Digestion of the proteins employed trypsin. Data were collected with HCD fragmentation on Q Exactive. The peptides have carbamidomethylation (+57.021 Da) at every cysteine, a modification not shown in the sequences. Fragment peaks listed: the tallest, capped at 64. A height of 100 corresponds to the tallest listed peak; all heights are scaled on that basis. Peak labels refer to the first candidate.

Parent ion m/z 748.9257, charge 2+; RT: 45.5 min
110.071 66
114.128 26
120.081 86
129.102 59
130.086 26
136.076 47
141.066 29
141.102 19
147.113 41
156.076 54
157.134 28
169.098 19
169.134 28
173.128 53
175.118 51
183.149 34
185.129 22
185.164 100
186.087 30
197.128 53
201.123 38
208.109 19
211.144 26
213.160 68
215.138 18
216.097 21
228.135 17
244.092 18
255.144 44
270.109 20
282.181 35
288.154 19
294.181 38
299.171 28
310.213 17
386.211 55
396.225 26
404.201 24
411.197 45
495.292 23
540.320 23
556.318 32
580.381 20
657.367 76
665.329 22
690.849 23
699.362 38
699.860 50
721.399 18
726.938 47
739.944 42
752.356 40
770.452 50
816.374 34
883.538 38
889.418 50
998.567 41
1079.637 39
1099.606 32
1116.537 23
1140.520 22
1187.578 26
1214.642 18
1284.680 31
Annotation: 175.118 y1 +R | 386.211 y3 +PN | 556.318 y5 +GL | 657.367 y6 +T | 770.452 y7 +I | 883.538 y8 +I | 1099.606 y10 +TD | 1284.680 y12 +AN | 213.160 b2 +VL | 998.567 b10 | 185.164 a2 | 299.171 internal LAN
Match: VLANTDIITGLPNR
P(correct): 50%
Alternative assignments: VLANTDLITGLPNR, probability 50%
Neutral mass: 1495.837 Da